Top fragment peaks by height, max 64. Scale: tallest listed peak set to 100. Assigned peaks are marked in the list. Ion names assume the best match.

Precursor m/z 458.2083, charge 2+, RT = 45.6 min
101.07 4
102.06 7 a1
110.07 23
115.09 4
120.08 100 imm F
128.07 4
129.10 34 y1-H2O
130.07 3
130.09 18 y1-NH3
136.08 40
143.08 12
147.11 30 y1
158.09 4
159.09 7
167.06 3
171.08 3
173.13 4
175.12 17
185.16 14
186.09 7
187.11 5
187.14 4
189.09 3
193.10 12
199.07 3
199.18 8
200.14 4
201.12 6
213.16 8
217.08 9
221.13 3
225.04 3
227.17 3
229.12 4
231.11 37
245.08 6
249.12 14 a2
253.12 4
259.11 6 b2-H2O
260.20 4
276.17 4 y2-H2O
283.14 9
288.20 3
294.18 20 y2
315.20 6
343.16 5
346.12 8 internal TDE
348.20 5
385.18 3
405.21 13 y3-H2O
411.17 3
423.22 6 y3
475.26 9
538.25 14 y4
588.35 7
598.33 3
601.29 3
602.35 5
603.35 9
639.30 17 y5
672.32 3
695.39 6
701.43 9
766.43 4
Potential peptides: {"EFTDEFK": "99%"}
Modifications: none | Chemical formula: C42H58N8O15 | Calculated mass: 914.4022 Da | Mass error: -0.1 ppm | Explained intensity: 44% | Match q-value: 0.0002 | Protein match: RNA helicase (Mtr4, Q9Y134) | Location: 213-219 | Measured neutral mass: 914.402 Da | Residues whose order the peaks leave open: E1-F2

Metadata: The biological material was derived from Drosophila melanogaster. Digested with trypsin. Instrument: Q Exactive; fragmentation: HCD.